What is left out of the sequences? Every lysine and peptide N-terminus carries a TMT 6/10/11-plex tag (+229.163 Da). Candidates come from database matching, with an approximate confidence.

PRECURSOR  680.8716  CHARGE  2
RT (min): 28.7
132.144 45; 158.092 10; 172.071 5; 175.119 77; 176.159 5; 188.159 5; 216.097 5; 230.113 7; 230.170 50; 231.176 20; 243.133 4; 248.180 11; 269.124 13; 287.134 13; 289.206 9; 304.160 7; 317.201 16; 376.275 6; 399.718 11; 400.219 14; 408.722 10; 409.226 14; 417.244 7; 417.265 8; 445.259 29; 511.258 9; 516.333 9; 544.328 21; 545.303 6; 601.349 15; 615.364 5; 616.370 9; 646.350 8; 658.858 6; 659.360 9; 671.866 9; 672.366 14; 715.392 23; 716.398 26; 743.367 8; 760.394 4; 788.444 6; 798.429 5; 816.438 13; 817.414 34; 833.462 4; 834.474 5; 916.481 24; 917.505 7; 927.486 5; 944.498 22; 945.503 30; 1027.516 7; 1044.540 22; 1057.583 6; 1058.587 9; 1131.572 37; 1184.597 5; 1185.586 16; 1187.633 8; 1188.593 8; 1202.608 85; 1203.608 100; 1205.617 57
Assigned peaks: 158.092 (y1-NH3) | 172.071 (internal-GN) | 175.119 (y1) | 216.097 (internal-NT) | 230.113 (internal-TQ) | 230.170 (cleaved tag) | 243.133 (internal-IE) | 287.134 (y2-NH3) | 289.206 (a1) | 304.160 (y2) | 317.201 (b1) | 400.219 (y3-NH3) | 417.244 (y3) | 417.265 (a2) | 445.259 (b2) | 516.333 (a3) | 544.328 (b3) | 545.303 (y4) | 601.349 (b4) | 646.350 (y5) | 671.866 (precursor-H2O(2+)) | 672.366 (precursor-H2O(2+) isotope) | 715.392 (b5) | 743.367 (y6-NH3) | 760.394 (y6) | 788.444 (a6) | 798.429 (b6-H2O) | 816.438 (b6) | 817.414 (y7) | 916.481 (y8) | 944.498 (b7) | 1027.516 (y9-NH3) | 1044.540 (y9) | 1057.583 (b8)
Peptide call: SQVGNTQIER 0.99
Molecular formula: C53[13C]4H98N17[15N]O20
Taxon: Drosophila melanogaster
Stretches of unproven order: none

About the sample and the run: Derived from Drosophila melanogaster. Conditions of this sample: run type: fraction series; strain: w1118; material: thorax (skeletal muscle), male; mixed conditions: age 1 week and 8 weeks; fraction: 3. Digestion protease: trypsin. The fragmentation method was HCD, and the measurements were made on Orbitrap Fusion.